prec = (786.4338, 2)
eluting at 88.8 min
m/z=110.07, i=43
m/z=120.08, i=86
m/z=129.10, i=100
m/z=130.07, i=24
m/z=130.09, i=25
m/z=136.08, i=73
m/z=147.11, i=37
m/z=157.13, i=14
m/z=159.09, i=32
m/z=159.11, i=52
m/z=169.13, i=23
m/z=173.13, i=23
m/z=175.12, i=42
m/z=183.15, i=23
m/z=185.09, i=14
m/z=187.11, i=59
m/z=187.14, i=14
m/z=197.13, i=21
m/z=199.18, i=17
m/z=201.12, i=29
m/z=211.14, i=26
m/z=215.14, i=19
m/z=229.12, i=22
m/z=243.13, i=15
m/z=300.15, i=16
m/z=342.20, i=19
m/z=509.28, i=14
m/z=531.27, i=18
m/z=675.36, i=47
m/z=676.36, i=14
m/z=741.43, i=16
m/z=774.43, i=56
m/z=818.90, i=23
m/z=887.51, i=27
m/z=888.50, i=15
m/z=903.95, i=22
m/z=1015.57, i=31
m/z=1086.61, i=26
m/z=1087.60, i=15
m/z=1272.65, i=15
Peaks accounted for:
- 175.12: y1
- 675.36: y6
- 774.43: y7
- 887.51: y8
- 1015.57: y9
- 1086.61: y10
- 187.11: b2
- 159.11: a2
- 300.15: int LDA
Proposed peptides:
- SVLDAAQIVGLNCLR (confident, 99%)
Formula: C67H118N20O21S; Calculated monoisotopic mass: 1570.8501 Da; Precursor error: +1.9 ppm; Bonds covered: 7 of 14; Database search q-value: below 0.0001; Taxon: Homo sapiens; Residues the ladder does not order: S1-V2, L3-A5, G10-L14

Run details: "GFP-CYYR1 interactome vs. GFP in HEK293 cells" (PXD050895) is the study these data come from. Sample source (organism): Homo sapiens. The study asks which proteins interact with the previously uncharacterised protein CYYR1. HEK293 cells were transfected with GFP-CYYR1 or GFP alone, and lysates were purified on GFP-Trap resin and compared by label-free quantitative proteomics, with five biological replicates per condition. Recorded for this sample: strain: HEK293; material: cell lysate; extract: GFP-Trap affinity pull-down. Enzyme: trypsin. Spectra from Q Exactive HF-X, fragmentation method HCD.